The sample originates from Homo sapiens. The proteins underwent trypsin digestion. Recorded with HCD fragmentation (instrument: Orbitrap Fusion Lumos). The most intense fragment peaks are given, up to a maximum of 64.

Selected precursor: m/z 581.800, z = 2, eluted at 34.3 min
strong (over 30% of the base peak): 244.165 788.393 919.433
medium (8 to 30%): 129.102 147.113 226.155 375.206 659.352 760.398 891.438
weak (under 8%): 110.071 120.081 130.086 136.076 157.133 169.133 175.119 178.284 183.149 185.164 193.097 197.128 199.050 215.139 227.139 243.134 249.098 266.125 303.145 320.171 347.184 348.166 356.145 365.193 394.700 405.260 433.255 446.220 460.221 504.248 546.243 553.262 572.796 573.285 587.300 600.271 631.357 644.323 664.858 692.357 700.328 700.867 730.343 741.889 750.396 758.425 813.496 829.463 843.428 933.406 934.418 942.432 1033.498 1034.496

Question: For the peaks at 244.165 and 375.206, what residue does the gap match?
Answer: The step is 131.041; methionine (M) has residue mass 131.040 and matches it.

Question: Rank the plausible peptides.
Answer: YRIPEEMPK (99%)

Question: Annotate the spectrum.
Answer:
y1: 147.113
y2: 244.165
y3: 375.206
y4: 504.248
y6: 730.343
y7: 843.428
b2: 320.171
b3: 433.255
b5: 659.352
b6: 788.393
b6(2+): 394.700
b7: 919.433
b7(2+): 460.221
y1-18: 129.102
y1-17: 130.086
y2-18: 226.155
y2-17: 227.139
b2-17: 303.145
a3: 405.260
a5: 631.357
a6: 760.398
a7: 891.438
prec-18(2+): 572.796
prec-17(2+): 573.285
PEE internal: 356.145
immonium Y: 136.076

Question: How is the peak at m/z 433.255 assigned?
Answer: m/z 433.255 represents b3, namely the first 3 residues (YRI), charge 1+.